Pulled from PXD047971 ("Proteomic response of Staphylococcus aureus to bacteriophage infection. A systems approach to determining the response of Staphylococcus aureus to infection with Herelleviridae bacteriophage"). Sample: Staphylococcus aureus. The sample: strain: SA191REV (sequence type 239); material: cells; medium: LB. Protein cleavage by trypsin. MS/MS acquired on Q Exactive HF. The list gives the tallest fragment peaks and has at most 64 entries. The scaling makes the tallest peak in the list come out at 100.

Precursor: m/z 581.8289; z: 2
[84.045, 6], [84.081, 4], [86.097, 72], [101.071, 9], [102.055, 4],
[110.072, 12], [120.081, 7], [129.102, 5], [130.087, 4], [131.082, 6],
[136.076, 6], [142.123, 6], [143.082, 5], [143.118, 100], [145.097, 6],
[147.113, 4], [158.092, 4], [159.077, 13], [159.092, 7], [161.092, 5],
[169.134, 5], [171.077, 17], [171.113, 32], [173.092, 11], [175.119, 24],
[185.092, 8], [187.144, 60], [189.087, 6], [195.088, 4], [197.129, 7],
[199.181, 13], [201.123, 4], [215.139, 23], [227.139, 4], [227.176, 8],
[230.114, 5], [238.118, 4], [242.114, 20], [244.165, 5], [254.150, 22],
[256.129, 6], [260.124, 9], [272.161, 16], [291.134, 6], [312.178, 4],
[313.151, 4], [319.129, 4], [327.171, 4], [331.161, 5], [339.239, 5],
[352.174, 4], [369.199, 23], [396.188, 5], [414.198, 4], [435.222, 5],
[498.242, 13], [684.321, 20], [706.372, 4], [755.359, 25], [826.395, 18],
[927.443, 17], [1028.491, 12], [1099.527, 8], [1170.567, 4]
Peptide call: LIVMTGLSGSGK [90%]
Modified residues: none
Elemental formula: C50H91N13O16S
Monoisotopic mass: 1161.6427 Da
Error: +0.4 ppm
Explained intensity: 16%
Cleavages seen: 4 of 11
From protein: UvrABC system protein A (uvrA, P63382)
Organism: Staphylococcus aureus
Neutral mass: 1161.643 Da
Order not shown by the fragments: V3-M4, T5-L7, S8-G11
Peak identities:
84.08 → Imm-K-NH3
86.10 → Imm-L/I
129.10 → y1-H2O
130.09 → y1-NH3
147.11 → y1
199.18 → a2
227.18 → b2
331.16 → y4-NH3
435.22 → y5
706.37 → y8
Probably mixed in: GITITSAATTAAWEGHR/3 at m/z 581.63, with b2 171.11, y1 175.12, b3 272.16, y2 312.18, y3 369.20, y4 498.24, y5 684.32, y6 755.36, y7 826.40, y8 927.44, y9 1028.49, y10 1099.53, y11 1170.57